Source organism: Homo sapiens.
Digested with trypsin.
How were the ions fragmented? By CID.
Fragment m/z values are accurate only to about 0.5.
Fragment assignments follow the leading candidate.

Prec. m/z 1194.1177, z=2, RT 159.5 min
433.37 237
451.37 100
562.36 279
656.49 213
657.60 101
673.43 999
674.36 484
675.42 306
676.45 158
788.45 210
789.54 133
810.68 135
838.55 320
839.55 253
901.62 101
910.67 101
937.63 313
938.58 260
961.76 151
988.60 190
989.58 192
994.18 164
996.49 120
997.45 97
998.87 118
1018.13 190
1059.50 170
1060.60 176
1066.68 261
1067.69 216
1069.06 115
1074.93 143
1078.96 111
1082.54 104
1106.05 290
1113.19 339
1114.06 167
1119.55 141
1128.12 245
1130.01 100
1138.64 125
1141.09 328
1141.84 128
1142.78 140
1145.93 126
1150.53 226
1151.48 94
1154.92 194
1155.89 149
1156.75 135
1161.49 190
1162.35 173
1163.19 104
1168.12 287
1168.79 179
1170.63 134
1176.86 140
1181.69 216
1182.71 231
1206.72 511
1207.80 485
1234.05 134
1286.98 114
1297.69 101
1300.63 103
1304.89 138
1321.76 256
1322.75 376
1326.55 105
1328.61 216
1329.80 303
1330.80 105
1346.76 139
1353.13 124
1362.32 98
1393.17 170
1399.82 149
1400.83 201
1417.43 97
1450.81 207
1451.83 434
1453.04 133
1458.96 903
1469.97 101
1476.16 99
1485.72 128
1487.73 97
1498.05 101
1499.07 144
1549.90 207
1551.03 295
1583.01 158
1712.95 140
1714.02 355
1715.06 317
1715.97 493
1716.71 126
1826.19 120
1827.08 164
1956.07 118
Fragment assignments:
673.43  y5
788.45  y6 +D
901.62  y7 +I
988.60  y8 +S
1059.50  y9 +A
1206.72  y10 +F
1321.76  y11 +D
1450.81  y12 +E
1549.90  y13 +V
1712.95  y14 +Y
433.37  b1 +(+304.21)-Q
562.36  b2 +E
838.55  b4 +LY
937.63  b5 +V
1066.68  b6 +E
1181.69  b7 +D
1328.61  b8 +F
1399.82  b9 +A
656.49  y5-NH3
657.60  y5-NH3 iso1
674.36  y5 iso1
789.54  y6 iso1
1067.69  b6 iso1
1207.80  y10 iso1
Peptide matches:
#1 (+304.21)-QELYVEDFASIDWLAQR 0.99
Modified residues: a TMTpro tag on the N-terminus
Molecular formula: C103[13C]7H164N24[15N]2O33
Calculated monoisotopic mass: 2386.2130 Da
Precursor error: +3.3 ppm
Matched intensity: 32%
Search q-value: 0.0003
Observed mass: 2386.221 Da
Residues whose order the peaks leave open: W13-R17